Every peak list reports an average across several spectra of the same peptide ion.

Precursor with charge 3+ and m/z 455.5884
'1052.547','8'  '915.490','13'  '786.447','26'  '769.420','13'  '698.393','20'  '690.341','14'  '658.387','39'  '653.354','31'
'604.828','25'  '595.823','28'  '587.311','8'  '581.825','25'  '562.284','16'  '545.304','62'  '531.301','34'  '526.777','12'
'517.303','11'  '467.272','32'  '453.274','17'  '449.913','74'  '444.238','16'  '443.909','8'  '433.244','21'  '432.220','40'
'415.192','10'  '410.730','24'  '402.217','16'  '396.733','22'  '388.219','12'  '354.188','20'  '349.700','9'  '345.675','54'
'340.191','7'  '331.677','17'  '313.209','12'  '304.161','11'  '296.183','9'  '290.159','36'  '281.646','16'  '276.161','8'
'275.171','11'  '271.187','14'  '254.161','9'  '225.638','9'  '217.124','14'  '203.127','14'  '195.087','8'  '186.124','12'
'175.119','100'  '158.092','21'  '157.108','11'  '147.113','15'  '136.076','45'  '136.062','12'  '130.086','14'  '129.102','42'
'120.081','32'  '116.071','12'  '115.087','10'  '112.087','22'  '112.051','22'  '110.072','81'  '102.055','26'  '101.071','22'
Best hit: RRHEQLLQER
Assignment confidence: 99%
Chemical formula: C56H97N23O17; Calculated monoisotopic mass: 1363.7433 Da; Matched intensity: 67%; Protein: Glycerol-3-phosphate transporter (glpT, P08194); Location: 440-449
Peak assignments: 175.119: y1, 304.161: y2, 432.220: y3, 545.304: y4, 658.387: y5, 786.447: y6, 915.490: y7, 1052.547: y8, 526.777: y8(2+), 604.828: y9(2+), 313.209: b2, 157.108: b2(2+), 225.638: b3(2+), 290.159: b4(2+), 354.188: b5(2+), 410.730: b6(2+), 467.272: b7(2+), 531.301: b8(2+), 595.823: b9(2+), 158.092: y1-NH3, 415.192: y3-NH3, 769.420: y6-NH3, 296.183: b2-NH3, 433.244: b3-NH3, 217.124: b3-NH3(2+), 562.284: b4-NH3, 281.646: b4-NH3(2+), 690.341: b5-NH3, 345.675: b5-NH3(2+), 402.217: b6-NH3(2+), 587.311: b9-NH3(2+), 449.913: prec-NH3(3+), 101.071: immonium Q, 102.055: immonium E, 110.072: immonium H, 112.087: immonium R-NH3

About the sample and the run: The sample analysed here came from Escherichia coli. Precursor fragmentation: HCD.